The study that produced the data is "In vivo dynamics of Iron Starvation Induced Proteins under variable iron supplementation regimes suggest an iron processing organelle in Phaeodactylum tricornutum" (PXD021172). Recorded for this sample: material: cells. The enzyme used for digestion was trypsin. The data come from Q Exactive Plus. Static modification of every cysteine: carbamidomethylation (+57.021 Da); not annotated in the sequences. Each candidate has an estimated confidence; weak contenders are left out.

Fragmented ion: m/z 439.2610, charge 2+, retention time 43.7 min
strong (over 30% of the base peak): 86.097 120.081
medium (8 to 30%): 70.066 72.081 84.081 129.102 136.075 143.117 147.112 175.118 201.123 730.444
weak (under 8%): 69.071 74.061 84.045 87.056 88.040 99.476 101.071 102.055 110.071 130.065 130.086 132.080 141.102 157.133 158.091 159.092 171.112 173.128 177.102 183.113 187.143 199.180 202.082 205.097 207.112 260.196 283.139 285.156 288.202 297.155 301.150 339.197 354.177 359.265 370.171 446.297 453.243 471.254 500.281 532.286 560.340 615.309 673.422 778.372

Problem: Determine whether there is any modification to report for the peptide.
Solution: No.

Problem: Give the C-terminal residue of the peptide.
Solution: Lysine (K).

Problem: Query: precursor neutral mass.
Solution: Neutral mass: 876.507 Da; formula: (m/z − 1.00728) × 2.

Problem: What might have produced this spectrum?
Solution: FGLNSVIK - 0.99

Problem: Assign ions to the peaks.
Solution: 72.081 -> Imm-V, 84.081 -> Imm-K-NH3, 86.097 -> Imm-L/I, 87.056 -> Imm-N, 120.081 -> Imm-F, 129.102 -> y1-H2O, 130.086 -> y1-NH3, 143.117 -> GL-CO internal, 147.112 -> y1, 171.112 -> GL internal, 177.102 -> a2, 202.082 -> NS internal, 205.097 -> b2, 260.196 -> y2, 283.139 -> NSV-H2O internal, 285.156 -> GLN internal, 301.150 -> NSV internal, 359.265 -> y3, 446.297 -> y4, 560.340 -> y5, 673.422 -> y6, 730.444 -> y7

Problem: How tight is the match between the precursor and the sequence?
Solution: +0.6 ppm, based on a calculated m/z of 439.2607.

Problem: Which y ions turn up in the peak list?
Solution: y1, y2, y3, y4, y5, y6 and y7.